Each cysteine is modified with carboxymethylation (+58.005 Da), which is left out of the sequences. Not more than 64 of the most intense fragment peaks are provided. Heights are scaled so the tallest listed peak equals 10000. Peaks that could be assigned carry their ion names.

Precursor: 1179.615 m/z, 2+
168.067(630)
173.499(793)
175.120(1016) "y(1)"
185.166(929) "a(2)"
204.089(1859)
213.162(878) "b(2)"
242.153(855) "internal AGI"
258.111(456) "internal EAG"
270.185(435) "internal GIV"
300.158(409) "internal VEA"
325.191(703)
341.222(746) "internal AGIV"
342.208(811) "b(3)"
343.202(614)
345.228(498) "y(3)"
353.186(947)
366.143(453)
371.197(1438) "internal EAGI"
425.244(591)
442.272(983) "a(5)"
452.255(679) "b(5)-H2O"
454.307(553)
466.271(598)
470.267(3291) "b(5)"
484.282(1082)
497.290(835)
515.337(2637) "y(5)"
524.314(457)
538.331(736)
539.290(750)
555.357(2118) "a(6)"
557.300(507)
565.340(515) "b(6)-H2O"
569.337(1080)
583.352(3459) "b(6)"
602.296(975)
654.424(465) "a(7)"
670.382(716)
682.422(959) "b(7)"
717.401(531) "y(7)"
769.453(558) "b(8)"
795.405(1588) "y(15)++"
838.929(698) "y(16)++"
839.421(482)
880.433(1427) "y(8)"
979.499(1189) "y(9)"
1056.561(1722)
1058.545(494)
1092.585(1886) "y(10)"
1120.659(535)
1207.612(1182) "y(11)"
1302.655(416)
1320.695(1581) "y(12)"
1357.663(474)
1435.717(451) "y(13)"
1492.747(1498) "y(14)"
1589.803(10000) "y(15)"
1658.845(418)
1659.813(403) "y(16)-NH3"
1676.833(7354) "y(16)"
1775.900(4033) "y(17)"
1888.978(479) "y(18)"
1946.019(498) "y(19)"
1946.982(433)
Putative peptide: LVEAGIVSPGDLDLVM(+31.99)SDGLGLR
Probability correct: 0.90
Chemical formula: C101H172N26O36S
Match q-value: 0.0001
Residues the ladder does not order: L1-V2, S17-D18, G19-L20, G21-L22

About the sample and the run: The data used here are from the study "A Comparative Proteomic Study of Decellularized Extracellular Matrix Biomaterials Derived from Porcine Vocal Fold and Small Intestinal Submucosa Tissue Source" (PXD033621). The sample comes from Sus scrofa. Sample conditions: material: small intestinal submucosa; treatment: decellularized (commercial). Proteins were proteolysed with trypsin. Recorded on Orbitrap Fusion.